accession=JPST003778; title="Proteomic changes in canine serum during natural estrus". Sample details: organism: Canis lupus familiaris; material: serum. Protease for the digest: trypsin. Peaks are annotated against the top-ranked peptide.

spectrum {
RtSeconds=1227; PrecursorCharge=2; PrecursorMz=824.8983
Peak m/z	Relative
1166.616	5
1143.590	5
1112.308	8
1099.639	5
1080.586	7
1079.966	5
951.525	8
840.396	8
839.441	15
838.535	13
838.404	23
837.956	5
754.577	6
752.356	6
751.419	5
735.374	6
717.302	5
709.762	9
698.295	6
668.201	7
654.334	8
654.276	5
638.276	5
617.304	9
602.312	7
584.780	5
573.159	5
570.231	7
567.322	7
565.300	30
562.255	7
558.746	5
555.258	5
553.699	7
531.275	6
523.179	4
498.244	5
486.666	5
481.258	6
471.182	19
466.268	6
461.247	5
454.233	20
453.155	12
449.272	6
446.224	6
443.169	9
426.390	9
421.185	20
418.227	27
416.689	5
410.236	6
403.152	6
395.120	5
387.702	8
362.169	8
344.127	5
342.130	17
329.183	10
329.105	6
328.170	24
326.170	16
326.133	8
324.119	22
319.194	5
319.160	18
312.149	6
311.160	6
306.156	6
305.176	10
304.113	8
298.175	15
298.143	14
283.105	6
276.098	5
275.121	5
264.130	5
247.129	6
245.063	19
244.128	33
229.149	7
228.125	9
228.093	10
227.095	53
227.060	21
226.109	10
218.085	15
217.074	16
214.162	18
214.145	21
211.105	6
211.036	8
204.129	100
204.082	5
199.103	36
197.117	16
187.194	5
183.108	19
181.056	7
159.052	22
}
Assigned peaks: 204.129 [y2], 319.160 [y3], 418.227 [y4], 565.300 [y5], 838.404 [y7], 654.334 [y11++], 342.130 [b3], 570.231 [b5], 698.295 [b6], 531.275 [y9-H2O++], 324.119 [b3-H2O], 453.155 [b4-H2O]
Top hit: EDPEVQISWFVDGK, probability 99%
Modifications: none
Formula: C75H109N17O25
Calculated mass: 1647.7781 Da
Error: +2.4 ppm
Order taken from the database: E1-P3, E4-V5, S8-W9, G13-K14